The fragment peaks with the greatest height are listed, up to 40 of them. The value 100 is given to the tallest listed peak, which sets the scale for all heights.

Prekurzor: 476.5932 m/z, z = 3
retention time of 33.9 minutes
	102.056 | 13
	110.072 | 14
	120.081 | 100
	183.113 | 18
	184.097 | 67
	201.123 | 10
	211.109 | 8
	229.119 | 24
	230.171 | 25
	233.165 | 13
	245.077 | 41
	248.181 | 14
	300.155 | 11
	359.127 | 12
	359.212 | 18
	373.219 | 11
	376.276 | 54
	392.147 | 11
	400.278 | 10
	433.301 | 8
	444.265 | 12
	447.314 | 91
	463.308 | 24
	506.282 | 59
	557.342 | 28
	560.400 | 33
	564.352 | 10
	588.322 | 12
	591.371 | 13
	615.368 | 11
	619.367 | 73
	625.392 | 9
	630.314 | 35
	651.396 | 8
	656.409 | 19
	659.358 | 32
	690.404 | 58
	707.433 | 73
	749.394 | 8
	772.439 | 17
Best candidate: [+229.1629]-DMPGFSTSK[+229.1629], probability 80%; else [+229.1629]-ETSETSTSK[+229.1629], probability 15%
Fragment assignments (top candidate):
120.081 Imm-F
230.171 intact tag
376.276 y_1+
463.308 y_2+
564.352 y_3+
630.314 b_4+
651.396 y_4+
Apparently also in the isolation window: [+229.1629]-ETQALVLAPTR/3 at m/z 476.62, with y_3+ 373.219, y_5+ 557.342, b_3+ 588.322, y_6+ 656.409, b_4+ 659.358, b_5+ 772.439

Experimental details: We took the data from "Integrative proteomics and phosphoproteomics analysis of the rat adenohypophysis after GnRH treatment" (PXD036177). The sample was sourced from Rattus norvegicus. Sample details: material: adenohypophysis; multiplexed conditions: negative control and GnRH (gonadorelin) treated. Cleaved with trypsin. Instrument: Q Exactive HF; fragmentation: HCD.